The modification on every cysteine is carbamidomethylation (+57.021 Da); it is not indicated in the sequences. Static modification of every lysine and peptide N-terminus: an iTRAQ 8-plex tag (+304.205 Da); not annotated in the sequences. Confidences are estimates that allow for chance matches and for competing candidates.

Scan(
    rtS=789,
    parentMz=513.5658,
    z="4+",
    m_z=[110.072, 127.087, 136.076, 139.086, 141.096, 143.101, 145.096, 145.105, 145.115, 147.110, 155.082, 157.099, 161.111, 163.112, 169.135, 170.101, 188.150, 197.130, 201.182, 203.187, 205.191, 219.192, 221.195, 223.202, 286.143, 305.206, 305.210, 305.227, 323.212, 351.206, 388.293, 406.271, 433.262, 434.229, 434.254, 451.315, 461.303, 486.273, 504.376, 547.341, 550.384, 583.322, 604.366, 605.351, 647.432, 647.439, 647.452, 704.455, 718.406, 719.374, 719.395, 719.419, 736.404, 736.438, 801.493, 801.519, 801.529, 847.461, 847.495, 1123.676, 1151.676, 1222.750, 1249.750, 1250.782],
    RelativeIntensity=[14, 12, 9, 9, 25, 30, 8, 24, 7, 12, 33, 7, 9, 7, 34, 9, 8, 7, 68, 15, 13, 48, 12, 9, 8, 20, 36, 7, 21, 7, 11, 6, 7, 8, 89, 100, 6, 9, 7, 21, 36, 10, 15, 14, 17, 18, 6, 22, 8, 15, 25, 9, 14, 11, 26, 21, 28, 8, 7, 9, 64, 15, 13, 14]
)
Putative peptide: ELGDKVPGPVK
Match confidence: 99%
Elemental formula: C72[13C]21H159N22[15N]3O25
Error: -10.4 ppm
Explained intensity: 42%
Backbone bonds with an ion: 10 of 10
Measured neutral mass: 2050.234 Da
Peaks accounted for: 451.32 is y(1)+, 550.38 is y(2)+, 647.44 is y(3)+, 704.46 is y(4)+, 801.52 is y(5)+, 434.25 is b(1)+, 547.34 is b(2)+, 604.37 is b(3)+, 719.40 is b(4)+, 1151.68 is b(5)+, 1250.78 is b(6)+, 406.27 is a(1)+, 1222.75 is a(6)+, 286.14 is int LGD, 351.21 is int VPGP, 605.35 is int GDK, 305.21 is whole tag

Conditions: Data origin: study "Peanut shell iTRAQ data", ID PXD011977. The sample originates from Arachis hypogaea. Recorded for this sample: run type: fraction series; material: shell; extract: high-pH reversed-phase peptide fraction; itraq channels: mixed treatment conditions. Digestion enzyme: trypsin. Spectra from TripleTOF 5600.